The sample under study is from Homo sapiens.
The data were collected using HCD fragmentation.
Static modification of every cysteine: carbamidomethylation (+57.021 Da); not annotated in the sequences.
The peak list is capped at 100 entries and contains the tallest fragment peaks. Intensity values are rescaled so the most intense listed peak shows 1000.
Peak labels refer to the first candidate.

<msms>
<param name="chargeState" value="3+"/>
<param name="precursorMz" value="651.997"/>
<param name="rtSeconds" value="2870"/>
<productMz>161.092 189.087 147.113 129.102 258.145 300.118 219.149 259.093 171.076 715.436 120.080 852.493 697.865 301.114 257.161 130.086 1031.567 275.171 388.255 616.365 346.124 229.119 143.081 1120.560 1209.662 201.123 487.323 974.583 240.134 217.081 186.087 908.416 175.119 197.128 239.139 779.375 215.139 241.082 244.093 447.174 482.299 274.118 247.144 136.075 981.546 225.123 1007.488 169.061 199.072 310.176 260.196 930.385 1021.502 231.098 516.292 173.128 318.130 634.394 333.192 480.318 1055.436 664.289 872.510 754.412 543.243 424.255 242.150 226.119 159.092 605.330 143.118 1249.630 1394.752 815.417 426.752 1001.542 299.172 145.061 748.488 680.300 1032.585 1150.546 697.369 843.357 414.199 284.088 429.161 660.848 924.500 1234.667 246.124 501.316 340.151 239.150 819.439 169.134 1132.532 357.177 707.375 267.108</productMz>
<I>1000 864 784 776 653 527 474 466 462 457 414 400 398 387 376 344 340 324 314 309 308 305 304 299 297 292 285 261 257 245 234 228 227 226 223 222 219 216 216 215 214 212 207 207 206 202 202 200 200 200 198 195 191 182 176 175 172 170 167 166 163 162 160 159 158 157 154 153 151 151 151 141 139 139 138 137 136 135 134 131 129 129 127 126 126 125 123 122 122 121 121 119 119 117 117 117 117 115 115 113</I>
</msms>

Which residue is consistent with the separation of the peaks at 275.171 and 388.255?
The gap is 113.084, which matches leucine or isoleucine (L/I), residue mass 113.084.

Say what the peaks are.
y1 at 147.113 | y2 at 275.171 | y3 at 388.255 | y4 at 487.323 | y5 at 616.365 | y6 at 715.436 | y7 at 852.493 | y7(2+) at 426.752 | y8 at 981.546 | y10 at 1209.662 | y10(2+) at 605.330 | y12 at 1394.752 | y12(2+) at 697.865 | y13(2+) at 754.412 | b2 at 189.087 | b3 at 318.130 | b4 at 447.174 | y1-H2O at 129.102 | y1-NH3 at 130.086 | y2-H2O at 257.161 | y2-NH3 at 258.145 | y11-NH3(2+) at 660.848 | b2-H2O at 171.076 | b3-H2O at 300.118 | b4-H2O at 429.161 | a2 at 161.092 | int. LGQ at 299.172 | int. GQD at 301.114 | int. SEE at 346.124 | int. QDL at 357.177 | int. LGQD at 414.199

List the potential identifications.
1. TSEELGQDLEHVEVLQK (high)

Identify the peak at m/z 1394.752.
At m/z 1394.752: y12, corresponding to the last 12 residues (GQDLEHVEVLQK), charge 1+.

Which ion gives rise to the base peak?
m/z 161.092 is a2: the first 2 residues (TS), charge 1+, minus CO.